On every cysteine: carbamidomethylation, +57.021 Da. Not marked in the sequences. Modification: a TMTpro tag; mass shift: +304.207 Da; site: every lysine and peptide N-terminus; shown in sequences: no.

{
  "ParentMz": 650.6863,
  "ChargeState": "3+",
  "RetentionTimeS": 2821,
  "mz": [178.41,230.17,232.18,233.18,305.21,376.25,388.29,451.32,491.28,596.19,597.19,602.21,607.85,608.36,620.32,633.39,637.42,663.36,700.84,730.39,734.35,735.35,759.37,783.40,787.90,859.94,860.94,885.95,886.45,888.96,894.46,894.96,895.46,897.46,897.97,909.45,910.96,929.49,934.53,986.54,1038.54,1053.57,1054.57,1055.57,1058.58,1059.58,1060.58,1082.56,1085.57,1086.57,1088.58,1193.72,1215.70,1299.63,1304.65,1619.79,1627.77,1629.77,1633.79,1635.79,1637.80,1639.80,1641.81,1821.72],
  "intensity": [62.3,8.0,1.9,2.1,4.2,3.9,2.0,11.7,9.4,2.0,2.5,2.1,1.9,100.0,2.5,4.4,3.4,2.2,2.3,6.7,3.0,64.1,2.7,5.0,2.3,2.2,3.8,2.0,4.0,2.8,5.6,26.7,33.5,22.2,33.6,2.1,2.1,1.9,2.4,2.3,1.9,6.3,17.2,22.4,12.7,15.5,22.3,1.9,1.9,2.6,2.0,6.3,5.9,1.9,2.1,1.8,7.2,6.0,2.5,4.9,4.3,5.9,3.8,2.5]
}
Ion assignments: nothing assigned
Candidate: unknown
Neutral mass: 1949.037 Da

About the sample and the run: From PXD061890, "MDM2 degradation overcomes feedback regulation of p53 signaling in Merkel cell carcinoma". The sample was obtained from Homo sapiens. Cleaved with trypsin. For these measurements the instrument was Orbitrap Fusion Lumos and fragmentation was done by HCD.